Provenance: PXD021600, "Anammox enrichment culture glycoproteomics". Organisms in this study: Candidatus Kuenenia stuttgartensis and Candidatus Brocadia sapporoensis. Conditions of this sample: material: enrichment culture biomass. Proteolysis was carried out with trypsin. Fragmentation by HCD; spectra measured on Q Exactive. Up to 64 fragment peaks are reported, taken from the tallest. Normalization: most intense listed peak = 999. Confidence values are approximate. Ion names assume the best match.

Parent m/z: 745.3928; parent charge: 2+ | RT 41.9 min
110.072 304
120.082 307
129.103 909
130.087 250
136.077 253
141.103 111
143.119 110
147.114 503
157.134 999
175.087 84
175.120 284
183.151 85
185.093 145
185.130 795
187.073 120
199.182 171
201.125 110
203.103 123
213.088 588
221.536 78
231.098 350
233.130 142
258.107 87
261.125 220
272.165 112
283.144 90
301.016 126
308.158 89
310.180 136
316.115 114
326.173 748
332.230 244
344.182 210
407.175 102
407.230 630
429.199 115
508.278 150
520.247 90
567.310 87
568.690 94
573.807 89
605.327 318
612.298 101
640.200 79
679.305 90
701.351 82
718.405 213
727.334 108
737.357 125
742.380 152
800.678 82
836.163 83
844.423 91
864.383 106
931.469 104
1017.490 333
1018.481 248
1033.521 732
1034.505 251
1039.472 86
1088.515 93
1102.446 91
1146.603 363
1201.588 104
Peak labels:
147.11 → y1 +K
332.23 → y3 +GK
605.33 → y6 +GTD
718.41 → y7 +I
1033.52 → y10 +GEE
1146.60 → y11 +I
573.81 → y11(2+)
231.10 → b2 +ET
344.18 → b3 +I
129.10 → y1-H2O
130.09 → y1-NH3
213.09 → b2-H2O
326.17 → b3-H2O
203.10 → a2
316.12 → int. GEE
429.20 → int. IGEE
Match: ETIIGEEIGTDGKK
Estimated probability: 99%
Chemical formula: C63H108N16O25 | Precursor mass error: +2.6 ppm | Share of listed intensity explained: 41% | Cleavages seen: 7 of 13 | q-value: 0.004